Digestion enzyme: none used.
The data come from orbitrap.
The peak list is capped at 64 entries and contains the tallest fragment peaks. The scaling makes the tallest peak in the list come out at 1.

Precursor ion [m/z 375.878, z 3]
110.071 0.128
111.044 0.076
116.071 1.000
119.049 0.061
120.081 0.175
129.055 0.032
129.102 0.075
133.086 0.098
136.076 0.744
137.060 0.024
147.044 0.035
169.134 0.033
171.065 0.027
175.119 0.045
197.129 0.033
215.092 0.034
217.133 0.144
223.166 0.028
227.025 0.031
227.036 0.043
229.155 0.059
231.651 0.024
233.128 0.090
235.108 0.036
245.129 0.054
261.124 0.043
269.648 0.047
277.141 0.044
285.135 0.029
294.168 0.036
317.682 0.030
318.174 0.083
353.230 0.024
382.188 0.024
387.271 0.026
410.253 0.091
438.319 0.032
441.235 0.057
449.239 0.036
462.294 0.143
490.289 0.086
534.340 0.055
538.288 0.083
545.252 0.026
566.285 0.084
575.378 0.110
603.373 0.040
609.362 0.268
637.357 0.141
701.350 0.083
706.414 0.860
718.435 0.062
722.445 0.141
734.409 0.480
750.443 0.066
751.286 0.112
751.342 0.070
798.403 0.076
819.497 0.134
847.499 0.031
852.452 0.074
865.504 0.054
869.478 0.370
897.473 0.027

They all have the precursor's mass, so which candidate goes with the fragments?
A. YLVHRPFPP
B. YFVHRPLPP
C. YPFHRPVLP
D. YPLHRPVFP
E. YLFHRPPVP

Final answer: C, YPFHRPVLP. Matched b and y ions stand at 1 for A, 1 for B, 10 for C, 3 for D and 1 for E.

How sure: 99%
Peak assignments: y1 at 116.071 | y2 at 229.155 | y6 at 718.435 | y7 at 865.504 | b2 at 261.124 | b4 at 545.252 | b5 at 701.350 | b6 at 798.403 | b7 at 897.473 | b7++ at 449.239 | a2 at 233.128 | a7 at 869.478 | internal RPV at 353.230 | internal PFH at 382.188 | internal FHR at 441.235 | internal HRPV at 490.289 | internal PFHR at 538.288 | internal PFHRPV at 734.409 | H immonium at 110.071 | F immonium at 120.081 | Y immonium at 136.076